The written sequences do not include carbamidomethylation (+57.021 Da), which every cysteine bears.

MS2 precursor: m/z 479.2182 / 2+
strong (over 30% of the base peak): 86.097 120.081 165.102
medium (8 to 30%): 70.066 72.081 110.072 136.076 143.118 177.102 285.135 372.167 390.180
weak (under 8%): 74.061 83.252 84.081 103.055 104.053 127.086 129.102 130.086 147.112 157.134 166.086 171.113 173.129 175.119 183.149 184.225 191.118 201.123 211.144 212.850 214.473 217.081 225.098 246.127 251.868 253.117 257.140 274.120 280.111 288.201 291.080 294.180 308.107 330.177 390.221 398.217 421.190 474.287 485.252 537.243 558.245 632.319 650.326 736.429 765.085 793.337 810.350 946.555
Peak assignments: 86.10 -> immonium L/I; 110.07 -> immonium H; 120.08 -> immonium F; 166.09 -> y1; 225.10 -> internal-HS; 246.13 -> internal-CL-CO; 253.12 -> y2; 257.14 -> internal-FH-CO; 274.12 -> internal-CL; 280.11 -> a2; 285.14 -> internal-FH; 308.11 -> b2; 372.17 -> y3-H2O; 390.18 -> y3; 398.22 -> internal-LFH; 421.19 -> b3; 485.25 -> internal-LFHS; 537.24 -> y4; 558.25 -> internal-CLFH; 632.32 -> y5-H2O; 650.33 -> y5; 810.35 -> y6
Peptide call: FCLFHSF
Certainty: 0.99
Other candidates: nothing close
Share of listed intensity explained: 59%
Backbone bonds with an ion: 6 of 6
From protein: Myb-binding protein 1A (MYBBP1A, Q9BQG0)
Neutral mass: 956.422 Da
Order taken from the database: none

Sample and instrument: Taxonomy: Homo sapiens. The fragments were produced by HCD.